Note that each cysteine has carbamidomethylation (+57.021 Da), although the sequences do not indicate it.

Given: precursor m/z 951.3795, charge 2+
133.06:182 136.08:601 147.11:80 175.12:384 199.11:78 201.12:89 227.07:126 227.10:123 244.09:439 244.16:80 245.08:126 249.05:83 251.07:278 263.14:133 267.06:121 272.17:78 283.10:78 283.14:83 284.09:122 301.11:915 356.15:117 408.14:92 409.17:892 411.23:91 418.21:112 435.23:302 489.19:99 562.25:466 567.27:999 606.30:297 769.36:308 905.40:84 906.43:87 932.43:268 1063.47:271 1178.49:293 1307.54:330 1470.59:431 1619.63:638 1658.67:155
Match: DQGMYEDMYYGNPYR, probability 99%
Modified residues: none; Chemical formula: C83H112N20O28S2; Cleavages seen: 11 of 14; Neutral mass: 1900.744 Da; Termini: one end was not made by the enzyme; Residues the ladder does not order: D1-Q2, G11-N12, P13-Y14
Explained peaks: 301.11: b3, 136.08: imm(Y), 244.09: b2, 1470.59: y11, 175.12: y1, 1307.54: y10, 769.36: y6, 435.23: y3, 606.30: y5, 1178.49: y9, 1063.47: y8, 932.43: y7, 1658.67: y13, 245.08: ED internal, 227.07: b2-17, 284.09: b3-17, 418.21: y3-17, 408.14: YED internal, 283.10: b3-18

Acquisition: The peptides come from proteins digested with trypsin. Note that the data were acquired on Q Exactive with HCD fragmentation.